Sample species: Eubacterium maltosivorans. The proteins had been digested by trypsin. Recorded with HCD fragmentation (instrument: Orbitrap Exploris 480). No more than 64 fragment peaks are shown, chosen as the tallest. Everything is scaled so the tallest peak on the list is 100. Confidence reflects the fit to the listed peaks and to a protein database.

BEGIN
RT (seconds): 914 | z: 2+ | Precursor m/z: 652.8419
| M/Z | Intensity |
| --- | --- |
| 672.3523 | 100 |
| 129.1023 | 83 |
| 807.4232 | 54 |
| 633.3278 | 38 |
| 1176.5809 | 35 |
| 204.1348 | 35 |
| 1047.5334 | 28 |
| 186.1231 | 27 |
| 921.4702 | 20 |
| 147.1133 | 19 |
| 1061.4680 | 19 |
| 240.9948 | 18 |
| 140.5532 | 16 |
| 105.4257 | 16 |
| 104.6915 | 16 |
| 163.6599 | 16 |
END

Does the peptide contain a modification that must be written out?
The answer is no.

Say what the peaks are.
y1-18 129.1023; y1 147.1133; y2-18 186.1231; y2 204.1348; b5 633.3278; y6 672.3523; y9 1047.5334; y10 1176.5809

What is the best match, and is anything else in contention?
KEEFVPIEEGK
Confidence: 99%

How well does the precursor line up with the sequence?
Expected m/z 652.8403; deviation +2.5 ppm.

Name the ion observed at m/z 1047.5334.
You are looking at y9 at m/z 1047.5334, which corresponds to the last 9 residues (EFVPIEEGK), charge 1+.